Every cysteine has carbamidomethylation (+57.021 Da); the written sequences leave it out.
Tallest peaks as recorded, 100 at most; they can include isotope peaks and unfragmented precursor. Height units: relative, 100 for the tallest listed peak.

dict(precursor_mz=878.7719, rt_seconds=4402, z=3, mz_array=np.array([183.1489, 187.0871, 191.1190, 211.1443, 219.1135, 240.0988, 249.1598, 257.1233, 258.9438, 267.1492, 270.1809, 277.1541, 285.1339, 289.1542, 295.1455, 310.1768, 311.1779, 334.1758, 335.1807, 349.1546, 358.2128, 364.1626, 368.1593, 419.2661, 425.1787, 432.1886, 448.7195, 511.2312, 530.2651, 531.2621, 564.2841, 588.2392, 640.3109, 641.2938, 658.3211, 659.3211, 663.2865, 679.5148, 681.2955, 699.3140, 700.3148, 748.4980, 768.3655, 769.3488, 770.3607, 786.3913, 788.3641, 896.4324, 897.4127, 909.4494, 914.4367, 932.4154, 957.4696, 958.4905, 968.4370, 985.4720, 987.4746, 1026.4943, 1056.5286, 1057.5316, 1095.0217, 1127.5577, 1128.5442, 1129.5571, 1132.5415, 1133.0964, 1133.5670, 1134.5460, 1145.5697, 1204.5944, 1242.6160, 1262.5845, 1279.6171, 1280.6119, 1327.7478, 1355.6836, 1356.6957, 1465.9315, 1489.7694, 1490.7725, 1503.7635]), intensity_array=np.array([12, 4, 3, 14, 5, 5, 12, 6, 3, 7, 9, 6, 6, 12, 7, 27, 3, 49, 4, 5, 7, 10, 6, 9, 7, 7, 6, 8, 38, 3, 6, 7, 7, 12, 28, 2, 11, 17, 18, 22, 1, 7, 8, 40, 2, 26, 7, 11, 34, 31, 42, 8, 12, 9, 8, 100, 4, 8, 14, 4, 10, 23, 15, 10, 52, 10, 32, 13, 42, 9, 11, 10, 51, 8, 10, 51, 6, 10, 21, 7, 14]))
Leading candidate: VAYIPEHFSTPLFFAQQQGYYK
Probability: 99%
Other contenders: none close
Mods: none; Formula: C128H176N28O33; Theoretical neutral mass: 2633.2955 Da; Explained intensity: 70%; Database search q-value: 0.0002; Protein: Ca3427-like PBP 2 domain-containing protein (CAALFM_CR08050CA, Q59X88); Protein positions: 6-27; Organism: Candida albicans; Measured neutral mass: 2633.294 Da; Residues the ladder does not order: V1-Y3, I4-F8, S9-T10, G19-Y20, Y21-K22
Interpreted peaks: y8 985.4720 | y9 1132.5415 | b12 1355.6836 | y10 1279.6171 | b3 334.1758 | y7 914.4367 | b10 1145.5697 | y6-NH3 769.3488 | y4 530.2651 | y7-NH3 897.4127 | y5 658.3211 | y2 310.1768 | y6 786.3913 | b10-H2O 1127.5577 | int(PEHFST) 699.3140 | y12 1489.7694 | int(IP) 211.1443 | int(YI-CO) 249.1598 | int(IP-CO) 183.1489 | y5-NH3 641.2938 | b8 957.4696 | b11 1242.6160 | y10-NH3 1262.5845 | int(PEH) 364.1626 | y8-NH3 968.4370 | int(PEHF) 511.2312 | y10 13C 1280.6119 | b9-H2O 1026.4943 | y12 13C 1490.7725 | int(FF-CO) 267.1492 | y10(2+) 640.3109 | int(PLF) 358.2128 | int(FF) 295.1455 | int(HF) 285.1339 | y4-NH3(2+) 257.1233 | b10-H2O(2+) 564.2841 | b12 13C 1356.6957 | int(YI) 277.1541 | int(FA) 219.1135 | b3 13C 335.1807 | int(FA-CO) 191.1190 | y2 13C 311.1779 | y5 13C 659.3211 | int(PEHFST) 13C 700.3148

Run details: Sample: Candida albicans. Sample details: strain: T0; genotype: wild type; material: cells; medium: YPD; time: exponential phase (OD 1.0-1.5). Peptides were produced with trypsin as the protease. What were the spectra measured on? Q Exactive.